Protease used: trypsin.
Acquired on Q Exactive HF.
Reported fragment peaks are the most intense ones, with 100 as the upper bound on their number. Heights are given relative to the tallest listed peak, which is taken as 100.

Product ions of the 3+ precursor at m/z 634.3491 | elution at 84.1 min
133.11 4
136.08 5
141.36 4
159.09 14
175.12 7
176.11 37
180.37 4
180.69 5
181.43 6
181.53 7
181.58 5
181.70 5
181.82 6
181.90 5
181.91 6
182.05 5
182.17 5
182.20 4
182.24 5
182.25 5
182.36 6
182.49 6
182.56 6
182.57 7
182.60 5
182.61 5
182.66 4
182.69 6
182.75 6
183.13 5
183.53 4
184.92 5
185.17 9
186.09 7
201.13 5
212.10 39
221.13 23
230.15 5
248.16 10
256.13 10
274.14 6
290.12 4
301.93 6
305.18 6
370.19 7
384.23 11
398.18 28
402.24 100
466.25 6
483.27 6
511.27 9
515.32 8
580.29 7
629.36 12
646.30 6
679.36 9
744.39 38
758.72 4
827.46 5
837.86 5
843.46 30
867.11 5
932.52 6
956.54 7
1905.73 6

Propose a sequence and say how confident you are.
FTPNWLSVLVDNLPGTK
Match confidence: 99%

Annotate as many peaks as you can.
248.16 y2, 305.18 y3, 402.24 y4, 515.32 y5, 629.36 y6, 744.39 y7, 843.46 y8, 956.54 y9, 646.30 b5, 230.15 y2-H2O, 384.23 y4-H2O, 221.13 a2, 201.13 LS internal, 212.10 PN internal, 256.13 PGT internal, 398.18 PNW internal, 511.27 PNWL internal, 159.09 W immonium

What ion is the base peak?
The ion y4 gives the peak at m/z 402.24; it corresponds to the last 4 residues (PGTK), charge 1+.

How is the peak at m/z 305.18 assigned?
The peak at m/z 305.18 is y3: the last 3 residues (GTK), charge 1+.

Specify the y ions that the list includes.
y2, y3, y4, y5, y6, y7, y8 and y9.

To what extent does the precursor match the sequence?
The calculated m/z is 634.3438, so the error is +8.4 ppm.